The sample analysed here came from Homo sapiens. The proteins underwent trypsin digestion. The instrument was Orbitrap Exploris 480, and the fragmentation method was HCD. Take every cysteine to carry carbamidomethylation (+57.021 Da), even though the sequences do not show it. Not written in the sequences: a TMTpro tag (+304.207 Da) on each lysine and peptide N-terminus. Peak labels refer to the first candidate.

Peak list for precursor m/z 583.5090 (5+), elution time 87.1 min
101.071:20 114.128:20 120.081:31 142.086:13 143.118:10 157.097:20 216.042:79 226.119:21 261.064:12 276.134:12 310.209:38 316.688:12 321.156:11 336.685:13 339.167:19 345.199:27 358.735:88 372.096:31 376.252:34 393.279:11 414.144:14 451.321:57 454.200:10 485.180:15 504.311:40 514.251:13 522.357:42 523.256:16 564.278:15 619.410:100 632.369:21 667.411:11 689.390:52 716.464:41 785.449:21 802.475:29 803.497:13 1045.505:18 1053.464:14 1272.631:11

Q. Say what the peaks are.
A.
  451.32 y1 +K
  522.36 y2 +A
  619.41 y3 +P
  310.21 y3^2+
  716.46 y4 +P
  358.74 y4^2+
  803.50 y5 +S
  376.25 b1 +A
  504.31 b2 +Q
  632.37 b3 +Q
  689.39 b4 +G
  802.48 b5 +L
  1045.51 b6 +Y(ph)
  1272.63 b8 +QV
  785.45 b5-NH3
  226.12 int. PQ
  276.13 int. QF
  339.17 int. PGPS
  372.10 int. Y(ph)Q
  414.14 int. GLY(ph)
  485.18 int. LY(ph)Q
  564.28 int. PGPSPQ
  101.07 Q immonium
  120.08 F immonium
  216.04 Y(ph) immonium

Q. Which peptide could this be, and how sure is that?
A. AQQGLY(ph)QVPGPSPQFQSPPAK
ID confidence: 0.99
Not ruled out: none

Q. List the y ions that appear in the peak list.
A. y1, y2, y3, y4 and y5.

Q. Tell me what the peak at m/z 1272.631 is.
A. The ion at m/z 1272.631 is b8, corresponding to the first 8 residues (AQQGLYQV), charge 1+.